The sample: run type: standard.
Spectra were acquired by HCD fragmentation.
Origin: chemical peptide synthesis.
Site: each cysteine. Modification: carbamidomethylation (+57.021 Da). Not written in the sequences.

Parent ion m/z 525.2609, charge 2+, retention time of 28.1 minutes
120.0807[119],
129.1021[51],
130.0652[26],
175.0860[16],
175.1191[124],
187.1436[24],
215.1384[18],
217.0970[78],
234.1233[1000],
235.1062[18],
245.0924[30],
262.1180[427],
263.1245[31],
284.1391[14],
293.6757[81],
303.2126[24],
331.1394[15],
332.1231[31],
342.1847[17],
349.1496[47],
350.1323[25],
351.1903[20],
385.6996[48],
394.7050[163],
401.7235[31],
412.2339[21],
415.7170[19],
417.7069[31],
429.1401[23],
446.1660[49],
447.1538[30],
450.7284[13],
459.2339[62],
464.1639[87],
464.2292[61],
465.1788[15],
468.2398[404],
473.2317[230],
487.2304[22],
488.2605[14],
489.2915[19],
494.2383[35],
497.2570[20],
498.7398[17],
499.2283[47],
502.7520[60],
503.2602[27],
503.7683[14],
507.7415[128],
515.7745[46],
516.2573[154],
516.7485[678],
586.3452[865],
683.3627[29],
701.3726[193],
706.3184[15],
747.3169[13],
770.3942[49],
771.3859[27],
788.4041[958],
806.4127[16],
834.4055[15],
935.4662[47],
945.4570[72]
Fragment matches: y1+ 175.12; y2+ 303.21; y3+ 489.29; y4+ 586.35; y4++ 293.68; y5+ 701.37; y5++ 351.19; y6+ 788.40; y6++ 394.71; y7+ 935.47; y7++ 468.24; b2+ 262.12; b3+ 349.15; y5-H2O+ 683.36; y5-H2O++ 342.18; y6-H2O+ 770.39; y6-H2O++ 385.70; y7-H2O++ 459.23; b2-NH3+ 245.09; b3-H2O+ 331.14; b3-NH3+ 332.12; b4-H2O+ 446.17; b4-NH3+ 447.15; a2+ 234.12; precursor-H2O++ 516.26; precursor-NH3++ 516.75; int FS-H2O 217.10; int FS 235.11; int PW 284.14; int FSD 350.13; int PWK 412.23; immonium F 120.08
Putative IDs:
#1 NFSDPWKR - almost certain
Modifications: none
Precursor error: -1.7 ppm
Intensity explained: 82%
Backbone bonds with an ion: 7 of 7